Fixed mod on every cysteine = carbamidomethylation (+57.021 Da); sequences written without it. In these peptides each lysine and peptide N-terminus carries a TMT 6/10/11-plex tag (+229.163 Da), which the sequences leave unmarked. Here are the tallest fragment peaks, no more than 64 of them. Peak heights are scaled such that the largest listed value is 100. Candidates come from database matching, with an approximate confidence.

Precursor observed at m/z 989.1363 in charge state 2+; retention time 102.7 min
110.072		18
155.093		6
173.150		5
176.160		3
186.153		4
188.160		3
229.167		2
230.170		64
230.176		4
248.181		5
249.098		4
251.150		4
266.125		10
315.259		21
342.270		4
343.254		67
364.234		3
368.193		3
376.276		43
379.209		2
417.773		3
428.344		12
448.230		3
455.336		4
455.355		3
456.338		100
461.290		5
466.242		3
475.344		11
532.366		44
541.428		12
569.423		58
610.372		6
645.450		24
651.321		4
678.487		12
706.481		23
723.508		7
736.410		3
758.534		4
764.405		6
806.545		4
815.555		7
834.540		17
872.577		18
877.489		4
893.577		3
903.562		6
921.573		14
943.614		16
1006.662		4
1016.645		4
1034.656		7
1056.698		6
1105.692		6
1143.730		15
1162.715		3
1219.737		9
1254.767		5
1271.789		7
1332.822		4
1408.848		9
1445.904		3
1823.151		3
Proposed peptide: LLIHQSLAGGIIGVK
Probability correct: 99%
Other contenders: none found
Calculated monoisotopic mass: 1976.2552 Da | Error: +1.4 ppm | Share of listed intensity explained: 89% | From protein: Heterogeneous nuclear ribonucleoprotein K (HNRNPK, P61978) | Species: Homo sapiens | Order not shown by the fragments: none
Peak labels:
376.276,y_1
475.344,y_2
532.366,y_3
645.450,y_4
758.534,y_5
815.555,y_6
872.577,y_7
943.614,y_8
1056.698,y_9
1143.730,y_10
1271.789,y_11
1408.848,y_12
343.254,b_1
456.338,b_2
569.423,b_3
706.481,b_4
834.540,b_5
921.573,b_6
1034.656,b_7
1105.692,b_8
1162.715,b_9
1219.737,b_10
610.372,b_10++
1332.822,b_11
1445.904,b_12
1254.767,y_11-NH3
903.562,b_6-H2O
1016.645,b_7-H2O
315.259,a_1
428.344,a_2
541.428,a_3
678.487,a_4
806.545,a_5
893.577,a_6
1006.662,a_7
251.150,IH internal
266.125,HQ internal
364.234,LIH internal
379.209,IHQ internal
466.242,IHQS internal
110.072,Imm-H
230.170,tag ion

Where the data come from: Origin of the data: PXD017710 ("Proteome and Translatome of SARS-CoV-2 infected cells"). The origin of the sample is Homo sapiens. Sample conditions: run type: fraction series; material: cells; fraction: 8. Proteolysis was carried out with trypsin. Instrument = Q Exactive HF; fragmentation = HCD.